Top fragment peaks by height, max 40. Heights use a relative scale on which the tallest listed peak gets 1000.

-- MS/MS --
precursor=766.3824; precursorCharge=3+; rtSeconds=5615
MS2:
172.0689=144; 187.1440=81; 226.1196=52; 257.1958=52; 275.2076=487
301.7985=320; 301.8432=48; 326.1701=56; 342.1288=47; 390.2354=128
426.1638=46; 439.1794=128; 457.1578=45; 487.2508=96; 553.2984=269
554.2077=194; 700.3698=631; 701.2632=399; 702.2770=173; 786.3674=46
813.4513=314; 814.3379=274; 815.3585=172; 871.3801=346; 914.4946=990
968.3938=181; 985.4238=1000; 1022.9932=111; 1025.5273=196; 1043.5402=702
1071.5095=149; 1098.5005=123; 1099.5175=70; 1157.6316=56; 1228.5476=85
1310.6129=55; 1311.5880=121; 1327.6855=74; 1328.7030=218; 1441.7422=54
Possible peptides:
1) GVPPEDDFLGNLETLFYDKK (fairly confident)
Modifications: none
Monoisotopic mass: 2296.1263 Da
Share of listed intensity explained: 49%
Bonds covered: 8 of 19
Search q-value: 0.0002
Organism: Sordaria macrospora
Measured neutral mass: 2296.125 Da
Residues whose order the peaks leave open: G1-L9, G10-L12
Ion assignments: 257.1958 y2-H2O | 275.2076 y2 | 342.1288 int(PED) | 390.2354 y3 | 426.1638 int(FYD) | 439.1794 int(PPED) | 457.1578 int(PEDD) | 553.2984 y4 | 554.2077 int(PPEDD) | 700.3698 y5 | 813.4513 y6 | 914.4946 y7 | 1025.5273 y8-H2O | 1043.5402 y8 | 1327.6855 y11

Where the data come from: This sample is of Sordaria macrospora origin. The sample: strain: R19027 (wild type); genotype: wild type; genome: PRJNA391581; material: mycelium; time: 7 days; medium: BMM liquid medium; method: trypsin digestion, pH 8. Protease: trypsin.